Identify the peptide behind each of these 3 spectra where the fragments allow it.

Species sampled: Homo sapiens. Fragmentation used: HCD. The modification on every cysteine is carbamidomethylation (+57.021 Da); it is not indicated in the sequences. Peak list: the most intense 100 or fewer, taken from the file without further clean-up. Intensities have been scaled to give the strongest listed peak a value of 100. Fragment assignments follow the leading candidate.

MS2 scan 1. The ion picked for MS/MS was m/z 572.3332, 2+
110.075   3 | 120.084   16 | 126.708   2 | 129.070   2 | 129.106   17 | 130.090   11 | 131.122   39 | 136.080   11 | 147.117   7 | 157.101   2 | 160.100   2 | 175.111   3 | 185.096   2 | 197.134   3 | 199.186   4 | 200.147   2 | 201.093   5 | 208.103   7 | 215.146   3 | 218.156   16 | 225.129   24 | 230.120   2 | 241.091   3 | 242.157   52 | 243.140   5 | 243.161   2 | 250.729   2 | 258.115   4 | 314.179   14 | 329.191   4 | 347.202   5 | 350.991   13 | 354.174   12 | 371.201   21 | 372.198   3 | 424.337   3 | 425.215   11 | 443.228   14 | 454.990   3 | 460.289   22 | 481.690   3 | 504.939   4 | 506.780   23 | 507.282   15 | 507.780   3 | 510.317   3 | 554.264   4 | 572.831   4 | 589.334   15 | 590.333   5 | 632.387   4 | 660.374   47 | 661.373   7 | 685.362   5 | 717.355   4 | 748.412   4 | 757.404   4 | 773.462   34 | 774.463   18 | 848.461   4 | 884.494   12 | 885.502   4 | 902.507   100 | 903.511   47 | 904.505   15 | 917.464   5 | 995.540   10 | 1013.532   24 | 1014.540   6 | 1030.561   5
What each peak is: none
Candidate sequences: no peptide assigned
Neutral mass: 1142.652 Da

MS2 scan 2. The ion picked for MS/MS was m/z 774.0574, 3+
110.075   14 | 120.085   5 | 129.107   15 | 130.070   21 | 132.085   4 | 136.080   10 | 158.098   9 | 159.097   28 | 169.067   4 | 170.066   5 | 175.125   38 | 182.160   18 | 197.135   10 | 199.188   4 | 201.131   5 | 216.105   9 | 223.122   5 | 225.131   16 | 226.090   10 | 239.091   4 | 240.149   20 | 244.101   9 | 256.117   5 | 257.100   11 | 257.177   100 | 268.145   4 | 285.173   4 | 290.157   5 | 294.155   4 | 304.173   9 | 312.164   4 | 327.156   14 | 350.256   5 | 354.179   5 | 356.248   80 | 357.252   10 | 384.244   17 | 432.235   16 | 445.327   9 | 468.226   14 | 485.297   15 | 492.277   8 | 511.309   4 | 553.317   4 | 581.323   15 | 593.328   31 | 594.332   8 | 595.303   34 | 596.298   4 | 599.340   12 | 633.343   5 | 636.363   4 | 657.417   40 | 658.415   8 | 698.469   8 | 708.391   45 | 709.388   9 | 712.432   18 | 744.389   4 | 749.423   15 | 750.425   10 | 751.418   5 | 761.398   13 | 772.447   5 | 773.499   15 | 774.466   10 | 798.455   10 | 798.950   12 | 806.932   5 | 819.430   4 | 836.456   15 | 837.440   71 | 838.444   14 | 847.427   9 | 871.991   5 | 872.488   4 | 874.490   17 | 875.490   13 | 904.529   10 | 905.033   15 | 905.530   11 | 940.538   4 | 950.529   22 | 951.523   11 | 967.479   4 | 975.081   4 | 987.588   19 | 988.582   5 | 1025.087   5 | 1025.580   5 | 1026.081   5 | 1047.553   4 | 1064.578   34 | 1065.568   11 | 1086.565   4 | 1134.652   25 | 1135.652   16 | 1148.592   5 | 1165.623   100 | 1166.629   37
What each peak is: none
Candidate sequences:
  (+42.01)-LHNFDVKCVTNLELYQER, 55%
  LDSPTM(+15.99)SRARIGSDPLAYEPK, 5%
Different peptides fit this precursor.
Neutral mass: 2319.150 Da

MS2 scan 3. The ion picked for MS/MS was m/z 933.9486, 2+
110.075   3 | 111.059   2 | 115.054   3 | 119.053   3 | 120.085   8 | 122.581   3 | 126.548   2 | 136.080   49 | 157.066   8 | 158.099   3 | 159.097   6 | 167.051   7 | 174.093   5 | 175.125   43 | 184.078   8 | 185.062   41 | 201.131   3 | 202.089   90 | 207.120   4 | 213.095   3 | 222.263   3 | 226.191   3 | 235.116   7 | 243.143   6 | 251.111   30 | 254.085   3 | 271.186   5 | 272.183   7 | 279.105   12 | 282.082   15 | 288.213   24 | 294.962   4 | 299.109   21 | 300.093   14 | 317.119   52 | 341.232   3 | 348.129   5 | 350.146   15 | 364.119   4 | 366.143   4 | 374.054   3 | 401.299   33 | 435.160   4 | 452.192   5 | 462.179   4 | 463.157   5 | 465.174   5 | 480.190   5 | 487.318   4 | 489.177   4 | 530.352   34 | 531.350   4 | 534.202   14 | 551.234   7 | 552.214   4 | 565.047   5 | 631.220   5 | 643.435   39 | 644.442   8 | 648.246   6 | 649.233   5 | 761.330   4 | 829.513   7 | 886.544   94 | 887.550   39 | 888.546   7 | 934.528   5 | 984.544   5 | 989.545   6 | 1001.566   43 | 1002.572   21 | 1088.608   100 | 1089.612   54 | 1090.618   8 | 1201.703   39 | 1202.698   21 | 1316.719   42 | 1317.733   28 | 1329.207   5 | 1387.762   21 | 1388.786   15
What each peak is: none
Candidate sequences:
  NSDYADLSDGWLEIIR, 60%
Neutral mass: 1865.883 Da